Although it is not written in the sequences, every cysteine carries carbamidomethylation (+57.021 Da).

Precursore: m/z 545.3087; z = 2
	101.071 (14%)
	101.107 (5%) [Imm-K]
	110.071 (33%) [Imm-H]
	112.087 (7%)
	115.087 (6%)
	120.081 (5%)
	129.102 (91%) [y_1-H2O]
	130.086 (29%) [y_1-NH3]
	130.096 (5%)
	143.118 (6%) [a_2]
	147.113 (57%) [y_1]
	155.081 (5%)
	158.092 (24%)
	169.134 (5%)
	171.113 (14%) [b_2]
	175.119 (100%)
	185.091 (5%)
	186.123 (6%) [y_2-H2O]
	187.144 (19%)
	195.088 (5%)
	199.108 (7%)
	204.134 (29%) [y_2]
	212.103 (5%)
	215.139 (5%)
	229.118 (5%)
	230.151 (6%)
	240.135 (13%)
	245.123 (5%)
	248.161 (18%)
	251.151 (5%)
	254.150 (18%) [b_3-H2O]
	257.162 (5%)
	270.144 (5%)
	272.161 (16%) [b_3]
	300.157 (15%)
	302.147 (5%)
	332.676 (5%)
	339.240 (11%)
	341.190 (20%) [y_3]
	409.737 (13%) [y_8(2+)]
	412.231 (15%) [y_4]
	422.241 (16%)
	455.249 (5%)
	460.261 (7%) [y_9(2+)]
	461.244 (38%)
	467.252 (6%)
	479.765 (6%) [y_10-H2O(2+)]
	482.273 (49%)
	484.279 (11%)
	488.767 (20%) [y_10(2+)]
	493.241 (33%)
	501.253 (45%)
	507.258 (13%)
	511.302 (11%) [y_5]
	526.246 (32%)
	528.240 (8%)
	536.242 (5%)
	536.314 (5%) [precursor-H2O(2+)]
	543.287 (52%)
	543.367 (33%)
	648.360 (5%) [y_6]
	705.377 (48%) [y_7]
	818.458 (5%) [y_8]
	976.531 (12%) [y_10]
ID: IGTIGHVAHGK
P(correct): 90%
Mods: none
Chemical formula: C48H80N16O13
Precursor error: -5.7 ppm
Matched intensity: 42%
Bond coverage: 10 of 10

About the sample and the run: The specimen is from Homo sapiens. Conditions of this sample: run type: fraction series; strain: MHCC97H; material: cells; health: hepatocellular carcinoma; method: Q Exactive, data-dependent LC-MS/MS. Fragmentation | HCD.